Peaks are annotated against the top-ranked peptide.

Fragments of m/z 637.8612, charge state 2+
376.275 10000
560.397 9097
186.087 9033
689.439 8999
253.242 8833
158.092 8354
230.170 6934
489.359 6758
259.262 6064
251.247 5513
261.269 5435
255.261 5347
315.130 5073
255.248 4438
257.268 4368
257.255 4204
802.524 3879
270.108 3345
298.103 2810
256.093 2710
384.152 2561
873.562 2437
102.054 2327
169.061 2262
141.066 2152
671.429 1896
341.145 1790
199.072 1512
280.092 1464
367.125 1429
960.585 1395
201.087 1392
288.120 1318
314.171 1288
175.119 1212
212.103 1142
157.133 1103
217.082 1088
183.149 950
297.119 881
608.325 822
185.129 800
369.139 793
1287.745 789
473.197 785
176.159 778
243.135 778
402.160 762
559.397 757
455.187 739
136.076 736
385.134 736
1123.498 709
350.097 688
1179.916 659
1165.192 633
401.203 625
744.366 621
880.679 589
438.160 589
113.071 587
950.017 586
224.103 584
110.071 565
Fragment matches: y(1) +K(tmt) = 376.275, y(2) +L = 489.359, y(3) +A = 560.397, y(4) +E = 689.439, y(5) +I = 802.524, y(6) +A = 873.562, y(7) +S = 960.585, b(2) +NA = 186.087, b(3) +E = 315.130, b(4) +S = 402.160, b(5) +A = 473.197, y(4)-H2O = 671.429, b(2)-NH3 = 169.061, b(3)-H2O = 297.119, b(3)-NH3 = 298.103, b(4)-H2O = 384.152, b(4)-NH3 = 385.134, b(5)-H2O = 455.187, a(2) = 158.092, AI-CO internal = 157.133, AI internal = 185.129, ES-H2O internal = 199.072, AE internal = 201.087, ES internal = 217.082, IE internal = 243.135, AES-H2O internal = 270.108, AES internal = 288.120, AIE internal = 314.171, ESAI internal = 401.203, E immonium = 102.054, whole tag = 230.170
Assignment: NAESAIEALK(tmt)
Probability correct: 99%
Modified residues: a TMT 6/10/11-plex tag on K10 | Molecular formula: C52[13C]4H96N13[15N]O19 | Error: -0.2 ppm | Intensity explained: 60% | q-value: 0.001 | Organism: Mytilus galloprovincialis

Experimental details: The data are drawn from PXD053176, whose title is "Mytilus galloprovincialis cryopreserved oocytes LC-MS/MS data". Biological source: Mytilus galloprovincialis. The proteins underwent trypsin digestion. Instrument for these spectra: LTQ Orbitrap Elite.